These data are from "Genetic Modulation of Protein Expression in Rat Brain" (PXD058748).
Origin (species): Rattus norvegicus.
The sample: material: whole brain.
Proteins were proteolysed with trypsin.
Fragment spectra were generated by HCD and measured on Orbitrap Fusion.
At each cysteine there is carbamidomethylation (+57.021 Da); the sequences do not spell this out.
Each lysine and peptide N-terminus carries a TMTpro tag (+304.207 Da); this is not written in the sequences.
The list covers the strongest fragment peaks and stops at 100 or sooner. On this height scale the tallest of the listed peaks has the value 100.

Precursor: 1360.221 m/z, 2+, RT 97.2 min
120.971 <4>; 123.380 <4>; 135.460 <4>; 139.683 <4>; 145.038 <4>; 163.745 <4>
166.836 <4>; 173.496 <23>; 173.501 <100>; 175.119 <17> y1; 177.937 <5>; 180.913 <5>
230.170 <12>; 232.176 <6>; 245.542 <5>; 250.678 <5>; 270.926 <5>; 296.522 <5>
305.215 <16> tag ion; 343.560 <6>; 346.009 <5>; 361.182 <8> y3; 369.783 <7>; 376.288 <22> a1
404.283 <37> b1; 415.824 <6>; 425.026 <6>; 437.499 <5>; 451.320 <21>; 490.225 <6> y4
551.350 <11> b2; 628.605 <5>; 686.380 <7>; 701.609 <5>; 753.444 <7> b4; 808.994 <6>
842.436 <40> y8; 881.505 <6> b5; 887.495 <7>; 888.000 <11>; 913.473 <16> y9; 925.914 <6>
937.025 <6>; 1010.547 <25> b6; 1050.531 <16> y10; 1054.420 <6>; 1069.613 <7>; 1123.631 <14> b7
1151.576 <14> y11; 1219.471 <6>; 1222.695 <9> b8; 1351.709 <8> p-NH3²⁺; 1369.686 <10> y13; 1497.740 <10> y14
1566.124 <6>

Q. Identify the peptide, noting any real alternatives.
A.
1) VFTTQELVQAFTHAPAALEADR, secure

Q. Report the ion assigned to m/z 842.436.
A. Peak m/z 842.436 -> y8: the last 8 residues (PAALEADR), charge 1+.

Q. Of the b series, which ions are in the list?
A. b1, b2, b4, b5, b6, b7 and b8.

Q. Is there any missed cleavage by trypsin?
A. There are none.